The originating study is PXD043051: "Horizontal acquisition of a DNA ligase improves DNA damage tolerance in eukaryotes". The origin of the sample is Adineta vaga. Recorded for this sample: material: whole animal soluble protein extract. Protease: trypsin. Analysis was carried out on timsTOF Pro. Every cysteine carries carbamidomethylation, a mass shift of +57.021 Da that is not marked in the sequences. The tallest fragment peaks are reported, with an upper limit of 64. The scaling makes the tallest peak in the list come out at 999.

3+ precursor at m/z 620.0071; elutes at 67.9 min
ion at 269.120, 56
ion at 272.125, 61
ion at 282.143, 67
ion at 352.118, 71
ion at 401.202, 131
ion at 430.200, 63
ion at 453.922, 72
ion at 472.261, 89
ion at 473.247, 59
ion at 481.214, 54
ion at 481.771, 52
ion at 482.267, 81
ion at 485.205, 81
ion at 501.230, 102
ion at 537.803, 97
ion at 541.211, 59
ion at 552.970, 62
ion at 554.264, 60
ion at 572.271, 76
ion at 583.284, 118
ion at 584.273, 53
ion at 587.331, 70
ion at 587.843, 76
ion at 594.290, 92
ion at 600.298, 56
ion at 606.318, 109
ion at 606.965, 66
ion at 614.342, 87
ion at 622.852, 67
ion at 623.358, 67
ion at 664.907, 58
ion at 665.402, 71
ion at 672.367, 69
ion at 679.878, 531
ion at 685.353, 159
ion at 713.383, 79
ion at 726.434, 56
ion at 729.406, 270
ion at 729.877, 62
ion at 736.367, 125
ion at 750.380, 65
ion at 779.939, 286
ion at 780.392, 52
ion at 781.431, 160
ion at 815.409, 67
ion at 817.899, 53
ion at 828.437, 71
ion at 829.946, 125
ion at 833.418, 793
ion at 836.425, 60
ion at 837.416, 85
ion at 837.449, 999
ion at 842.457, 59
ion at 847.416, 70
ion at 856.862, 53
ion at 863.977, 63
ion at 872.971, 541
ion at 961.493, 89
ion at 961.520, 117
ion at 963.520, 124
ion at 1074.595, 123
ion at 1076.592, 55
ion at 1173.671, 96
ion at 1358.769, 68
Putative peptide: LADTVNAVLKPMETLSR
Estimated confidence: firm
Alternatives: -
Elemental formula: C80H140N22O26S | Theoretical neutral mass: 1857.0030 Da | Precursor mass error: -1.9 ppm | Share of listed intensity explained: 64% | Cleavages seen: 12 of 16 | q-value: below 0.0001 | Residues the ladder does not order: M12-S16
Fragment ions:
ion at 269.120, 56 <n/a>
ion at 272.125, 61 <n/a>
ion at 282.143, 67 <b3-H2O>
ion at 352.118, 71 <n/a>
ion at 401.202, 131 <b4>
ion at 430.200, 63 <n/a>
ion at 453.922, 72 <n/a>
ion at 472.261, 89 <y8-H2O 2+>
ion at 473.247, 59 <n/a>
ion at 481.214, 54 <n/a>
ion at 481.771, 52 <n/a>
ion at 482.267, 81 <b5-H2O>
ion at 485.205, 81 <n/a>
ion at 501.230, 102 <n/a>
ion at 537.803, 97 <y9 2+>
ion at 541.211, 59 <n/a>
ion at 552.970, 62 <n/a>
ion at 554.264, 60 <n/a>
ion at 572.271, 76 <n/a>
ion at 583.284, 118 <n/a>
ion at 584.273, 53 <n/a>
ion at 587.331, 70 <y10 2+>
ion at 587.843, 76 <n/a>
ion at 594.290, 92 <n/a>
ion at 600.298, 56 <n/a>
ion at 606.318, 109 <n/a>
ion at 606.965, 66 <n/a>
ion at 614.342, 87 <p-NH3 3+>
ion at 622.852, 67 <y11 2+>
ion at 623.358, 67 <y11 2+ 13C>
ion at 664.907, 58 <n/a>
ion at 665.402, 71 <n/a>
ion at 672.367, 69 <n/a>
ion at 679.878, 531 <y12 2+>
ion at 685.353, 159 <b7>
ion at 713.383, 79 <n/a>
ion at 726.434, 56 <n/a>
ion at 729.406, 270 <y13 2+>
ion at 729.877, 62 <n/a>
ion at 736.367, 125 <y6>
ion at 750.380, 65 <n/a>
ion at 779.939, 286 <y14 2+>
ion at 780.392, 52 <n/a>
ion at 781.431, 160 <n/a>
ion at 815.409, 67 <y7-H2O>
ion at 817.899, 53 <n/a>
ion at 828.437, 71 <y15-H2O 2+>
ion at 829.946, 125 <n/a>
ion at 833.418, 793 <y7>
ion at 836.425, 60 <n/a>
ion at 837.416, 85 <n/a>
ion at 837.449, 999 <y15 2+>
ion at 842.457, 59 <b16 2+>
ion at 847.416, 70 <n/a>
ion at 856.862, 53 <n/a>
ion at 863.977, 63 <y16-H2O 2+>
ion at 872.971, 541 <y16 2+>
ion at 961.493, 89 <n/a>
ion at 961.520, 117 <y8>
ion at 963.520, 124 <n/a>
ion at 1074.595, 123 <y9>
ion at 1076.592, 55 <n/a>
ion at 1173.671, 96 <y10>
ion at 1358.769, 68 <y12>